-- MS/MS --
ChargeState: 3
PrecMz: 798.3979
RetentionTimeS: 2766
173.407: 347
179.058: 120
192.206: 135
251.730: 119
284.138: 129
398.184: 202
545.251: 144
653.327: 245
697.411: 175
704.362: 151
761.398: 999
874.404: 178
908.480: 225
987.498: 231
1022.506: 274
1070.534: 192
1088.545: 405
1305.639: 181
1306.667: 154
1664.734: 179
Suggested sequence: SPVGPC(cam)YLITPWNFPLAM(ox)GTR
Conf.: strong
Mods: carbamidomethylation on C6 and oxidation on M18
Theoretical neutral mass: 2392.1708 Da
Precursor error: +0.4 ppm
Protein: Succinate-semialdehyde dehydrogenase [NADP(+)] GabD (gabD2, A0A0D8FTL2)
Measured neutral mass: 2392.172 Da
Order taken from the database: S1-L8, P11-W12, P15-R21
Peak annotations: int. PW = 284.138; int. PWN = 398.184; int. PWNF = 545.251; y11++ = 653.327; y7+ = 761.398; b8+ = 874.404; y8+ = 908.480; b9+ = 987.498; y9+ = 1022.506; b10-H2O+ = 1070.534; b10+ = 1088.545; y11+ = 1305.639

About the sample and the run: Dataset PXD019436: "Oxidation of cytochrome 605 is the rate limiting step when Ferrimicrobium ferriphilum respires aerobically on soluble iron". Derived from Ferrimicrobium acidiphilum DSM 19497. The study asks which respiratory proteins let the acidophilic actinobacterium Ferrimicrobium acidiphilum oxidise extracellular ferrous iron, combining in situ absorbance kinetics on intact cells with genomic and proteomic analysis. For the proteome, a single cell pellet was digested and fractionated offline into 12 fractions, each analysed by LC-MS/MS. Recorded for this sample: strain: DSM 19497; material: cells. The protease here was trypsin. Mass spectrometer: Orbitrap Fusion. Fragmentation method: HCD.